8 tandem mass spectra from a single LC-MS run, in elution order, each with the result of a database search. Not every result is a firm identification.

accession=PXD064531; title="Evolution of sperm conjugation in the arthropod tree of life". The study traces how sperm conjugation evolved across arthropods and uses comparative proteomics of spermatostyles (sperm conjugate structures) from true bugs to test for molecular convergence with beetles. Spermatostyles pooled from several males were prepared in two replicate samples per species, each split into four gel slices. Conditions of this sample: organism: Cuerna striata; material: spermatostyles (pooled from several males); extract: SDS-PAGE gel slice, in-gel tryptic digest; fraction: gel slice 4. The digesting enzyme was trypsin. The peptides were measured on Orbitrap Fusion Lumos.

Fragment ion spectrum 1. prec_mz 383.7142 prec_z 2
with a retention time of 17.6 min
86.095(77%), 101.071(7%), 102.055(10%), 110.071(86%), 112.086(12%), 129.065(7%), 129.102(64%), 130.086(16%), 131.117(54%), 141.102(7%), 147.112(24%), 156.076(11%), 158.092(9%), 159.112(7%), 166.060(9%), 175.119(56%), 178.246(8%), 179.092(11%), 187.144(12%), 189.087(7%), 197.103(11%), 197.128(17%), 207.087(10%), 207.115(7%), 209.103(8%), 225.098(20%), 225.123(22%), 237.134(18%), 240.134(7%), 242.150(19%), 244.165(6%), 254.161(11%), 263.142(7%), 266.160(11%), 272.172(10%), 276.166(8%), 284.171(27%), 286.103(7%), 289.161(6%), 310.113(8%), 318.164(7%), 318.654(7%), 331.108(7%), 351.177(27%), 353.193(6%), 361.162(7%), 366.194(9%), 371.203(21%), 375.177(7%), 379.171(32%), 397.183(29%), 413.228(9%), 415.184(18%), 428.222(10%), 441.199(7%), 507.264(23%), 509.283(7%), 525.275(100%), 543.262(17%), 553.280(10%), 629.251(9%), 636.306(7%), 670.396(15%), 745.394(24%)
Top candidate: LQPGSHK
Assignment confidence: fairly high
Theoretical neutral mass: 765.4133 Da; Bonds covered: 5 of 6
Assignments: immonium L/I (86.10); immonium Q (101.07); immonium H (110.07); y1-H2O (129.10); y1-NH3 (130.09); y1 (147.11); internal SH-CO (197.10); internal SH-H2O (207.09); internal SH (225.10); b2-NH3 (225.12); b2 (242.15); y5^2+ (263.14); y2-H2O (266.16); y2 (284.17); y6-H2O^2+ (318.16); y6-NH3^2+ (318.65); y3-H2O (353.19); y3 (371.20); internal PGSH (379.17); y4 (428.22); y5-H2O (507.26); y5 (525.28); y6-NH3 (636.31)

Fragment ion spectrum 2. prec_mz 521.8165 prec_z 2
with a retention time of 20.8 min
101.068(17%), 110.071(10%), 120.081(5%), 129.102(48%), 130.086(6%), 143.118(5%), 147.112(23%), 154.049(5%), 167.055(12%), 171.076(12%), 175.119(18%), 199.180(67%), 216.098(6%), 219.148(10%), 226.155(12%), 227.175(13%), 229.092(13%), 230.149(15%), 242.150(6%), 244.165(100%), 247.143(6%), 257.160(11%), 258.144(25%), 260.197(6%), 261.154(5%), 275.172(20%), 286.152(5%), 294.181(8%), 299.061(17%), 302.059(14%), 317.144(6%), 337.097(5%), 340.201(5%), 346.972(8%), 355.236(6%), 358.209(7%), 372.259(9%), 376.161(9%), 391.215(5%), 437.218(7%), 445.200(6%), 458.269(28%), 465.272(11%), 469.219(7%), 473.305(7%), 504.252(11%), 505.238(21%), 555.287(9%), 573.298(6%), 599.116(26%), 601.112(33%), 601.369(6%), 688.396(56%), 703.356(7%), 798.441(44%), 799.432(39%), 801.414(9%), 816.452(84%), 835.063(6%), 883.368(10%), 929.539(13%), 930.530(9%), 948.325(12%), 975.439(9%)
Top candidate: LIQLNSNIK
Assignment confidence: medium
Assignments: y1-H2O (129.10); y1-NH3 (130.09); y1 (147.11); a2 (199.18); b2 (227.18); y2 (260.20); b3 (355.24); y8^2+ (465.27); y6 (688.40); y7-H2O (798.44); y7-NH3 (799.43); y7 (816.45); y8 (929.54)

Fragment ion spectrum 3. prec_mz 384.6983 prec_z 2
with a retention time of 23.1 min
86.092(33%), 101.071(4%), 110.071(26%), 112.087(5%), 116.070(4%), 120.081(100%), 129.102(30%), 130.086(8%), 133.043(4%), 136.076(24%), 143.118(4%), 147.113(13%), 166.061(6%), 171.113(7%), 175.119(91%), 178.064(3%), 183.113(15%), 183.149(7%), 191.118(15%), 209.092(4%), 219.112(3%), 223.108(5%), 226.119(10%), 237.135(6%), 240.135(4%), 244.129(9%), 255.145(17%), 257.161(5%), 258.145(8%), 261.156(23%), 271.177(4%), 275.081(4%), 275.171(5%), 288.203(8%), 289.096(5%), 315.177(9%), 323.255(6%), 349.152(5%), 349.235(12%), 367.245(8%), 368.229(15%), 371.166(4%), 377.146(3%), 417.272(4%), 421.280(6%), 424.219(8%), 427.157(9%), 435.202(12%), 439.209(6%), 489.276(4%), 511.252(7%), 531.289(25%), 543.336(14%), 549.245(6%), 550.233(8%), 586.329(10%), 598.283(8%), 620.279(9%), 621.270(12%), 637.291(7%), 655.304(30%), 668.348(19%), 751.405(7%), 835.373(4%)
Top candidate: IGSSYNK
Assignment confidence: high
Theoretical neutral mass: 767.3814 Da; Bonds covered: 6 of 6
Assignments: y1-H2O (129.10); y1-NH3 (130.09); immonium Y (136.08); a2 (143.12); y1 (147.11); b2 (171.11); b3-H2O (240.14); y2-NH3 (244.13); b3 (258.15); y2 (261.16); y3 (424.22); y4 (511.25); y5 (598.28); y6-H2O (637.29); y6 (655.30)

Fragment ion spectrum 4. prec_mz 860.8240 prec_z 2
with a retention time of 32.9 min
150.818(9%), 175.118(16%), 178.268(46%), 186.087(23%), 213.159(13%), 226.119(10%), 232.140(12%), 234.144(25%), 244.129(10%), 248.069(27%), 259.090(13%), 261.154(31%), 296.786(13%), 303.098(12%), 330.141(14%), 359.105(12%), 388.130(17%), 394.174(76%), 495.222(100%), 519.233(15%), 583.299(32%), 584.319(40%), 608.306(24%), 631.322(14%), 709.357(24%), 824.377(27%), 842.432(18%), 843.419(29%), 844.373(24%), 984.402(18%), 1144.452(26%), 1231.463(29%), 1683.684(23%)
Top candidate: unknown

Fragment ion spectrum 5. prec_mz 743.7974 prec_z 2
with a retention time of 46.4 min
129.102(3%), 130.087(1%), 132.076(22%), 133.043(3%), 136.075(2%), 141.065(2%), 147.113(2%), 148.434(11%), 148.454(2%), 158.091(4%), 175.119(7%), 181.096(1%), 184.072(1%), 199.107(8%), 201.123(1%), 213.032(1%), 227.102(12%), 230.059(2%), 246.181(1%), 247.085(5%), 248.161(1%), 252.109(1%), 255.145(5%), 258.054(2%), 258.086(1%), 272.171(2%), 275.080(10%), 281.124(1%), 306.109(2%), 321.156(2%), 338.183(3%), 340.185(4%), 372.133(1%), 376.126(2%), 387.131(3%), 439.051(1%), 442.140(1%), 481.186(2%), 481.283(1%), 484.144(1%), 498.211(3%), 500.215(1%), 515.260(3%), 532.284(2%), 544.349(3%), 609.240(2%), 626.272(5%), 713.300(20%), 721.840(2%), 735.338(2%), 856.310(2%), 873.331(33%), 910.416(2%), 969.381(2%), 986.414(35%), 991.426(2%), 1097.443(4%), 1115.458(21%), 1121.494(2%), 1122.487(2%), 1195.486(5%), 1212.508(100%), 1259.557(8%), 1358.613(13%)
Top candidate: none found

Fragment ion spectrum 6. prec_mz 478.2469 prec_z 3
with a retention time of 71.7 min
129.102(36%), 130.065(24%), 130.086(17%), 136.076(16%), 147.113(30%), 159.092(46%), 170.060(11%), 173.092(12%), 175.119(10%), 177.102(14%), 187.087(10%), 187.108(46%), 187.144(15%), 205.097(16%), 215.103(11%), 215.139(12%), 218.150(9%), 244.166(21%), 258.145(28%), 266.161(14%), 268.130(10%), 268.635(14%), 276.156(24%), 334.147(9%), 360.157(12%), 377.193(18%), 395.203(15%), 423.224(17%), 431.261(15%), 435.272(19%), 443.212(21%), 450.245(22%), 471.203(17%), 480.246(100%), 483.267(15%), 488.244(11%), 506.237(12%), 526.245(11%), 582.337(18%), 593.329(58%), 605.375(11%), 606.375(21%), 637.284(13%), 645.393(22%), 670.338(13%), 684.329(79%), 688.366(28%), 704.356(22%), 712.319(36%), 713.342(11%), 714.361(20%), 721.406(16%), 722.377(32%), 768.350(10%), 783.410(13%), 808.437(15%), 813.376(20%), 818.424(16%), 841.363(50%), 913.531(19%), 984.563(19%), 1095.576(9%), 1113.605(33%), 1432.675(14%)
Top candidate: unknown
Some peaks fit a peptide that may have been co-isolated: HKEMWEIGFEK (3+, m/z 478.57): y1 (147.11); b2 (266.16); y2 (276.16); b3 (395.20); y3 (423.22); y4 (480.25); b4 (526.25); y5 (593.33); b5 (712.32); y6 (722.38); b6 (841.36)

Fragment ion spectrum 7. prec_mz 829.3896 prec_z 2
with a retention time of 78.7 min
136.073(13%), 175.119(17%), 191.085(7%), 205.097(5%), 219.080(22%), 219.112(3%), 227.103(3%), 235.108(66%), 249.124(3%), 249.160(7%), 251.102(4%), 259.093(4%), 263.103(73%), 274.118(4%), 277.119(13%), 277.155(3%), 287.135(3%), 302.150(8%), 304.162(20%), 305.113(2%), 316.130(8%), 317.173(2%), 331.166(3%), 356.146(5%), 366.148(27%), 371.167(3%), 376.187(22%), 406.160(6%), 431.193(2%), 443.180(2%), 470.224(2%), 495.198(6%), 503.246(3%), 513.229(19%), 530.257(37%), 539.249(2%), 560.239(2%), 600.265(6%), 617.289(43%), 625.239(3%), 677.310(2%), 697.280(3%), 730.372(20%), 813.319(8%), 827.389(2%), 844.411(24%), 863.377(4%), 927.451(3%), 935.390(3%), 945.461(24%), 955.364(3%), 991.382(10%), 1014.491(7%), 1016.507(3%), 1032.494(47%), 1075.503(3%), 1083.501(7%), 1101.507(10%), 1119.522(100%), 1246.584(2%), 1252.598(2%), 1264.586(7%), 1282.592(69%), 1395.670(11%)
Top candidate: DFLYSSTNLSPEER
Assignment confidence: high
Theoretical neutral mass: 1656.7631 Da; Bonds covered: 11 of 13
Assignments: y1 (175.12); internal PE (227.10); a2 (235.11); internal LY-CO (249.16); internal YS (251.10); internal EE (259.09); b2 (263.10); internal LY (277.16); y2-NH3 (287.14); y2 (304.16); internal PEE (356.15); b3 (376.19); internal SPEE (443.18); y4-NH3 (513.23); y4 (530.26); b4 (539.25); y5-NH3 (600.27); y5 (617.29); y6 (730.37); y7-NH3 (827.39); y7 (844.41); y8-H2O (927.45); y8 (945.46); y9-H2O (1014.49); y9 (1032.49); y10-H2O (1101.51); y10 (1119.52); y11-H2O (1264.59); y11 (1282.59); y12 (1395.67)

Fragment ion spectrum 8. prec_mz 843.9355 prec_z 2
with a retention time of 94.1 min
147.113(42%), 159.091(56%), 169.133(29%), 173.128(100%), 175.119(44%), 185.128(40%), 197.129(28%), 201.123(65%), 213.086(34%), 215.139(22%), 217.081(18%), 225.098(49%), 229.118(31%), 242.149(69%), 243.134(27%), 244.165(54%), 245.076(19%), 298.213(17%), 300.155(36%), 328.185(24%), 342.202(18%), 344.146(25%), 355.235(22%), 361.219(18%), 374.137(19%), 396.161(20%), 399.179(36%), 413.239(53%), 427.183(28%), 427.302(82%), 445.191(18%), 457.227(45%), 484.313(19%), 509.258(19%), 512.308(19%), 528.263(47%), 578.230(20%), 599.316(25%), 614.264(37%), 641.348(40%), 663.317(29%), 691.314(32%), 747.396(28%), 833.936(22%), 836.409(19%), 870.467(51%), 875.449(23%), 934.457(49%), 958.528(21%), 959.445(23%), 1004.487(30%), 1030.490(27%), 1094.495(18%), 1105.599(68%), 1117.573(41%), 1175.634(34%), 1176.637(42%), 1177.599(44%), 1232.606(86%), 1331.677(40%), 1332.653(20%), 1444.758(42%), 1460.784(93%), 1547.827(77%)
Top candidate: no confident match